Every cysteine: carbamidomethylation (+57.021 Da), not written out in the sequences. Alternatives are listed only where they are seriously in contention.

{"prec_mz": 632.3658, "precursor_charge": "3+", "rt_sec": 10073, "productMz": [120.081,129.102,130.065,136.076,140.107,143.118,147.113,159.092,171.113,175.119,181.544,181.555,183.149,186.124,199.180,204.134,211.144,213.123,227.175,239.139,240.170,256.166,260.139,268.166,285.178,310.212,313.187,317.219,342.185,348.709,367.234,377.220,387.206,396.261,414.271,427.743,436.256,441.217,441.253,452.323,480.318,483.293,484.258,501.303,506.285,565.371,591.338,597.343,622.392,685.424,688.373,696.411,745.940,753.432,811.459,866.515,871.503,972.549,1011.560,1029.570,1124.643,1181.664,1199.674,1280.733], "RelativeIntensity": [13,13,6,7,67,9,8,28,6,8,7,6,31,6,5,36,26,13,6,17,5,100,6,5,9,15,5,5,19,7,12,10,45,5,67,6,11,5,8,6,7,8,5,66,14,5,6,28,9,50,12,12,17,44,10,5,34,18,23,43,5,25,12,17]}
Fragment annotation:
ion	m/z
y1	147.113
y2	204.134
y3	317.219
y4	414.271
y5	501.303
y6	685.424
y7	871.503
y7^2+	436.256
y8	972.549
y9	1029.570
y11	1199.674
b2	256.166
b3	387.206
b4	484.258
b5	597.343
b6	696.411
b6^2+	348.709
b7	753.432
b7^2+	377.220
b8	866.515
y1-H2O	129.102
y2-H2O	186.124
y4-H2O	396.261
y5-H2O	483.293
y7-NH3^2+	427.743
y9-H2O	1011.560
y9-H2O^2+	506.285
y10-H2O	1124.643
y11-H2O	1181.664
y11-H2O^2+	591.338
y12-H2O	1280.733
y14-H2O^2+	745.940
y15-H2O^2+	811.459
b2-NH3	239.139
internal-GL-CO	143.118
internal-GL	171.113
internal-PI-CO	183.149
internal-PI	211.144
internal-PLG	268.166
internal-PIV	310.212
internal-MPI	342.185
internal-PIVG	367.234
internal-MPIV	441.253
internal-PIVGL	480.318
imm W	159.092
Best candidate: AK[Propionyl]MPIVGLGTWK[Propionyl]SPLGK (0.90)
Mods: propionylation on K2 and propionylation on K12 | Calculated monoisotopic mass: 1894.0750 Da | Error: +0.3 ppm | Bonds covered: 15 of 16 | Protein: Aldo-keto reductase family 1 member B10 (AKR1B10, O60218) | Species: Homo sapiens

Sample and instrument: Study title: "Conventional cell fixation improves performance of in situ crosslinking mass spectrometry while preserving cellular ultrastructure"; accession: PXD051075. Organisms in this study: Escherichia coli and Homo sapiens. Cleaved with trypsin. The instrument was Orbitrap Eclipse, and the fragmentation method was HCD.